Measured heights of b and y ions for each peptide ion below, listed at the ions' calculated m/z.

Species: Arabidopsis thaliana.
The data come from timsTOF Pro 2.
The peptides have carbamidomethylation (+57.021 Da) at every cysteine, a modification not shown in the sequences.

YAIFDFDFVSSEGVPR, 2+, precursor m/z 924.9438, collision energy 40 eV
	[348.192,565] [b3]
	[495.260,545] [b4]
	[557.304,493] [y5]
	[610.287,1000] [b5]
	[644.336,584] [y6]
	[731.368,903] [y7]
	[757.356,480] [b6]
	[830.437,929] [y8]
	[872.383,526] [b7]
	[977.505,299] [y9]
	[1019.451,299] [b8]
	[1092.532,624] [y10]
	[1239.600,162] [y11]
	[1354.627,597] [y12]

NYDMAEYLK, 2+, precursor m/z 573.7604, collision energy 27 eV
	[278.114,958] [b2]
	[393.140,833] [b3]
	[423.260,1000] [y3]
	[623.340,264] [y5]
	[754.380,528] [y6]
	[869.407,917] [y7]
	[1032.471,250] [y8]

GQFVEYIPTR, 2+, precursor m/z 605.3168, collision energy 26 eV
	[373.219,757] [y3]
	[561.267,892] [b5]
	[649.367,775] [y5]
	[724.330,640] [b6]
	[778.409,1000] [y6]
	[837.414,567] [b7]
	[877.478,450] [y7]
	[1024.546,180] [y8]

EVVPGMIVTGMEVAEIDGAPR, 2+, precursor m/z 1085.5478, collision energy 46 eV
	[515.257,301] [y5]
	[613.301,474] [b6]
	[628.341,320] [y6]
	[726.385,147] [b7]
	[757.384,1000] [y7]
	[825.454,244] [b8]
	[828.421,320] [y8]
	[926.502,290] [b9]
	[927.489,177] [y9]
	[1056.532,297] [y10]
	[1114.563,214] [b11]
	[1187.573,237] [y11]
	[1244.594,304] [y12]
	[1345.642,402] [y13]
	[1413.712,105] [b14]
	[1444.710,203] [y14]

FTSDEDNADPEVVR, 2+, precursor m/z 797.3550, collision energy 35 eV
	[580.225,922] [b5]
	[599.351,681] [y5]
	[714.378,785] [y6]
	[880.332,586] [b8]
	[1143.528,1000] [y10]
	[1221.454,715] [b11]
	[1345.587,405] [y12]

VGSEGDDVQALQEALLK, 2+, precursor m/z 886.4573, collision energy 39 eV
	[373.172,563] [b4]
	[373.281,471] [y3]
	[444.318,336] [y4]
	[545.220,727] [b6]
	[573.361,340] [y5]
	[660.247,1000] [b7]
	[701.419,340] [y6]
	[814.503,374] [y7]
	[885.540,340] [y8]
	[887.374,349] [b9]
	[958.411,269] [b10]
	[1013.599,513] [y9]
	[1071.495,92] [b11]
	[1112.667,130] [y10]
	[1227.694,92] [y11]
	[1342.721,307] [y12]
	[1399.743,189] [y13]

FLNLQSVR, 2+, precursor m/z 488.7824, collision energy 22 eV
	[361.219,384] [y3]
	[375.203,524] [b3]
	[488.287,469] [b4]
	[489.278,451] [y4]
	[602.362,768] [y5]
	[716.405,1000] [y6]
	[829.489,329] [y7]

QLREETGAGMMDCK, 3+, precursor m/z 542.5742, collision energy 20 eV
	[307.143,551] [y2]
	[328.672,886] [b5²⁺]
	[371.140,646] [y6²⁺]
	[422.170,180] [y3]
	[435.169,1000] [y8²⁺]
	[537.256,629] [b10²⁺]
	[553.211,844] [y4]
	[656.336,533] [b5]
	[684.251,473] [y5]
	[692.786,593] [y12²⁺]
	[741.273,641] [y6]
	[757.384,389] [b6]
	[812.310,569] [y7]
	[814.405,569] [b7]
	[885.442,479] [b8]
	[942.464,521] [b9]
	[970.379,581] [y9]
	[1073.504,293] [b10]

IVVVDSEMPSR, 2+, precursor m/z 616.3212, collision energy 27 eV
	[312.228,556] [b3]
	[359.204,325] [y3]
	[411.297,475] [b4]
	[490.244,513] [y4]
	[619.287,331] [y5]
	[706.319,569] [y6]
	[742.398,544] [b7]
	[821.346,644] [y7]
	[873.439,788] [b8]
	[920.414,587] [y8]
	[1019.483,1000] [y9]
	[1118.551,231] [y10]